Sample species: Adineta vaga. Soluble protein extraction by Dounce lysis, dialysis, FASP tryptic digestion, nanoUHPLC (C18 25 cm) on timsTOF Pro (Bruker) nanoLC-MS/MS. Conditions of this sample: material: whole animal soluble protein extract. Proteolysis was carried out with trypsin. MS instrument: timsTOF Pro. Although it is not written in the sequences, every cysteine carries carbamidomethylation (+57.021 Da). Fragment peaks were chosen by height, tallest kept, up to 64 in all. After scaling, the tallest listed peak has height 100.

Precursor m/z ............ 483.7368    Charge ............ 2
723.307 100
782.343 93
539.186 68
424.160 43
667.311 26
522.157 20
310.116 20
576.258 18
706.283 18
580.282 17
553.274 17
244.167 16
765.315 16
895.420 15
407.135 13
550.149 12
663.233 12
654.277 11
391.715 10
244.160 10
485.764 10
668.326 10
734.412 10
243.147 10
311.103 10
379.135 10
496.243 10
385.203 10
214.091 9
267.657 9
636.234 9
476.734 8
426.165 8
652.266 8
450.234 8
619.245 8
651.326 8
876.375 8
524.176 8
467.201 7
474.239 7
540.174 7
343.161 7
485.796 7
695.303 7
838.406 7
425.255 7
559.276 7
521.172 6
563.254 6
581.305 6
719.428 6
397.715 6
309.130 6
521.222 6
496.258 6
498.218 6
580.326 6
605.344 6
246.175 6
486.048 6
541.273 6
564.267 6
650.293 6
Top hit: ALDNGHDPK
Posterior probability: 99%
Calculated monoisotopic mass: 965.4567 Da | Precursor mass error: +2.5 ppm | Share of listed intensity explained: 44% | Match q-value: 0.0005 | Order not shown by the fragments: H6-D7, P8-K9
Ions assigned:
244.167: y(2)
496.258: y(4)
553.274: y(5)
667.311: y(6)
782.343: y(7)
895.420: y(8)
723.307: b(7)
650.293: y(6)-NH3
765.315: y(7)-NH3
706.283: b(7)-NH3
309.130: internal NGH
310.116: internal GHD
343.161: internal LDN
424.160: internal DNGH